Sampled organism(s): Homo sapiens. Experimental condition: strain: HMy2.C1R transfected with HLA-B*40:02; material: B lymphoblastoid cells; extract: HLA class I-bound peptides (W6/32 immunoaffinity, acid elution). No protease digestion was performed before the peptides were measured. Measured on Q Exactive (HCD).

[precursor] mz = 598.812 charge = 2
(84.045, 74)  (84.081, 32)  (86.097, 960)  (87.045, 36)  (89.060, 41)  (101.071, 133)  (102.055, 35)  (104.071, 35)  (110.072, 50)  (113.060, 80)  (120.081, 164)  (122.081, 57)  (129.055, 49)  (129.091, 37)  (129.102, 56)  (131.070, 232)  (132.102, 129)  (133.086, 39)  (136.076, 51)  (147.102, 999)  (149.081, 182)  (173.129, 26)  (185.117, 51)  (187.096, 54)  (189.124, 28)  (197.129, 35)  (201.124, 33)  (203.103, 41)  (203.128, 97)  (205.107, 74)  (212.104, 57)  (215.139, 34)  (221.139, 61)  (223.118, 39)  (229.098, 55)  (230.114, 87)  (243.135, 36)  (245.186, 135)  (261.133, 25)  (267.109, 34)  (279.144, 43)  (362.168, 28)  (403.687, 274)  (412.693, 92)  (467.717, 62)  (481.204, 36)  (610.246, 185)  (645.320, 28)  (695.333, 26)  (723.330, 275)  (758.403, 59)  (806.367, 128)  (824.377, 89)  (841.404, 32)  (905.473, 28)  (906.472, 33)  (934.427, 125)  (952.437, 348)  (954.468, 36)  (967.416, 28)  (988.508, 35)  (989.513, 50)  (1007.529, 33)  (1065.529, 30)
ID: HEVDELTQII
Assignment confidence: 99%
Modified residues: none
Formula: C52H85N13O19
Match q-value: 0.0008
Organism: Homo sapiens
Order taken from the database: H1-E2, V3-D4
Peak labels:
(84.045, 74)(immonium E-H2O)  (84.081, 32)(unknown)  (86.097, 960)(immonium L/I)  (87.045, 36)(unknown)  (89.060, 41)(unknown)  (101.071, 133)(immonium Q)  (102.055, 35)(immonium E)  (104.071, 35)(unknown)  (110.072, 50)(immonium H)  (113.060, 80)(unknown)  (120.081, 164)(unknown)  (122.081, 57)(unknown)  (129.055, 49)(unknown)  (129.091, 37)(unknown)  (129.102, 56)(unknown)  (131.070, 232)(unknown)  (132.102, 129)(y1)  (133.086, 39)(unknown)  (136.076, 51)(unknown)  (147.102, 999)(unknown)  (149.081, 182)(unknown)  (173.129, 26)(unknown)  (185.117, 51)(unknown)  (187.096, 54)(unknown)  (189.124, 28)(unknown)  (197.129, 35)(int(LT-H2O))  (201.124, 33)(unknown)  (203.103, 41)(unknown)  (203.128, 97)(unknown)  (205.107, 74)(unknown)  (212.104, 57)(int(TQ-H2O))  (215.139, 34)(int(LT))  (221.139, 61)(unknown)  (223.118, 39)(unknown)  (229.098, 55)(unknown)  (230.114, 87)(int(TQ))  (243.135, 36)(int(EL))  (245.186, 135)(y2)  (261.133, 25)(unknown)  (267.109, 34)(b2)  (279.144, 43)(unknown)  (362.168, 28)(b6^2)  (403.687, 274)(b7-H2O^2)  (412.693, 92)(b7^2)  (467.717, 62)(b8-H2O^2)  (481.204, 36)(b4)  (610.246, 185)(b5)  (645.320, 28)(unknown)  (695.333, 26)(a6)  (723.330, 275)(b6)  (758.403, 59)(unknown)  (806.367, 128)(b7-H2O)  (824.377, 89)(b7)  (841.404, 32)(unknown)  (905.473, 28)(unknown)  (906.472, 33)(unknown)  (934.427, 125)(b8-H2O)  (952.437, 348)(b8)  (954.468, 36)(unknown)  (967.416, 28)(unknown)  (988.508, 35)(unknown)  (989.513, 50)(unknown)  (1007.529, 33)(unknown)  (1065.529, 30)(b9)